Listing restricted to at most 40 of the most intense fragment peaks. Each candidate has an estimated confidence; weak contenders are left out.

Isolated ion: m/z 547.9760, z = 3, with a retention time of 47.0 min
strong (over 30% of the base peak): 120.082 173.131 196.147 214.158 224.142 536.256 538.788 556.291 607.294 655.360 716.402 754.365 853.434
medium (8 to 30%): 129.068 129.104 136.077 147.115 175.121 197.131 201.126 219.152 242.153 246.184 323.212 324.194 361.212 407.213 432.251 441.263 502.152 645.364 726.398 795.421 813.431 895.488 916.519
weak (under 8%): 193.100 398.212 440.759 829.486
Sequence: RANVDVASLANVADVK (99%)
Modified residues: none; Formula: C69H120N22O24; Theoretical neutral mass: 1640.8846 Da; Matched intensity: 29%; Bonds covered: 11 of 15; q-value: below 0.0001; Precursor neutral mass: 1640.906 Da
Interpreted peaks: 556.291 = b5, 716.402 = y7, 655.360 = b6, 795.421 = b8-H2O, 813.431 = b8, 645.364 = y6, 246.184 = y2, 726.398 = b7, 147.115 = y1, 916.519 = y9, 432.251 = y4, 129.104 = y1-H2O, 441.263 = b4, 361.212 = y3, 398.212 = b8-H2O 2+, 829.486 = y8
Probably mixed in: QIVFAEMTR, 2+, precursor 547.79. Ions: 175.121 = y1, 242.153 = b2, 407.213 = y3, 536.256 = y4, 607.294 = y5, 754.365 = y6, 853.434 = y7

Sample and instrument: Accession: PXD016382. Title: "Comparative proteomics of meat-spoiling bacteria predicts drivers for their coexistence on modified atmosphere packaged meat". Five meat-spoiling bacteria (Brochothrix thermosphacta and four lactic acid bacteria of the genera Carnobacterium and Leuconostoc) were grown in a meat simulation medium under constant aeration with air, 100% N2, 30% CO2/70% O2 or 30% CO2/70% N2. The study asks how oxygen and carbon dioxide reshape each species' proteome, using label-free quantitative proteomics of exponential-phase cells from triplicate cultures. Recorded for this sample: material: bacterial cells; medium: meat simulation medium; time: exponential growth phase. The proteins were cleaved with trypsin. Spectra were acquired by HCD fragmentation; the instrument was Q Exactive HF-X.